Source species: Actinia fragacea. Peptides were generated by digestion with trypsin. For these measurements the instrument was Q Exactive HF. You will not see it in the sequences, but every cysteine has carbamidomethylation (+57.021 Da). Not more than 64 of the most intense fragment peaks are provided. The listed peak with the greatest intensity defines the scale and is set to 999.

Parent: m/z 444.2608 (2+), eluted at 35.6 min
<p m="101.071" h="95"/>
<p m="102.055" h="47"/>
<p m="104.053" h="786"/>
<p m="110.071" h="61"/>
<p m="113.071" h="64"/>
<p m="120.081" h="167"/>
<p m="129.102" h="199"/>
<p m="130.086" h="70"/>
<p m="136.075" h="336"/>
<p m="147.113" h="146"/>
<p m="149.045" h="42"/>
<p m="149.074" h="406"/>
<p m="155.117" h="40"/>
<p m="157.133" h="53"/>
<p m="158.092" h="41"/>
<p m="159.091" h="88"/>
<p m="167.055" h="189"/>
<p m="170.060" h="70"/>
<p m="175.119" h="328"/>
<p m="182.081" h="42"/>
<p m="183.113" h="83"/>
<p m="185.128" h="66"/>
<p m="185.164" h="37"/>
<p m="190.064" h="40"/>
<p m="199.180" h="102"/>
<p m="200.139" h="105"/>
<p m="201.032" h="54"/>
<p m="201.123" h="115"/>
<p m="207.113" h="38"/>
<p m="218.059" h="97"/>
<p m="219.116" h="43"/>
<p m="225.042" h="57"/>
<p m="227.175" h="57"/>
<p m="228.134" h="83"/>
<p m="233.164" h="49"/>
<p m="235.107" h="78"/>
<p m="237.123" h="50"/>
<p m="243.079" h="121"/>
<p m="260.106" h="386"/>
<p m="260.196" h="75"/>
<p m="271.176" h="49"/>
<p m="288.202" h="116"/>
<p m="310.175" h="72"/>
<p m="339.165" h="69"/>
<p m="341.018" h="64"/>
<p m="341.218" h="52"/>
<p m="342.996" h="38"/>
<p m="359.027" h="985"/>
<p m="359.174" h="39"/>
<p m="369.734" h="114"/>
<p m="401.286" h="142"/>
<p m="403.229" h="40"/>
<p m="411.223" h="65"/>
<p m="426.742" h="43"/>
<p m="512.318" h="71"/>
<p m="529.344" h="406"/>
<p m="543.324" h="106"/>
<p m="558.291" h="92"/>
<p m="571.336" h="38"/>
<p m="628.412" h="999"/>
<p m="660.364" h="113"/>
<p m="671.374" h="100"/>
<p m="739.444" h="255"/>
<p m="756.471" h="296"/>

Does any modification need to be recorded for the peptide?
No, none.

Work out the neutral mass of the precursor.
It comes to 886.507 Da, via (m/z − 1.00728) × 2.

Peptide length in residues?
Residue count: 7.

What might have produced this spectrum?
MQVQIIR (prob. 0.99)

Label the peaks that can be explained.
101.071	imm(Q)
104.053	imm(M)
158.092	y1-NH3
175.119	y1
199.180	int(II-CO)
200.139	int(QV-CO)
227.175	int(II)
228.134	int(QV)
243.079	b2-NH3
260.106	b2
271.176	y2-NH3
288.202	y2
341.218	int(VQI)
359.174	b3
401.286	y3
512.318	y4-NH3
529.344	y4
628.412	y5
739.444	y6-NH3
756.471	y6

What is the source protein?
Mitochondrial substrate carrier family protein G-like (LOC116294398, A0A6P8HZ26, Actinia tenebrosa), residues 152 to 158.

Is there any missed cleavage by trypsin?
Count: 0.

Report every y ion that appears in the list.
y1, y2, y3, y4, y5 and y6.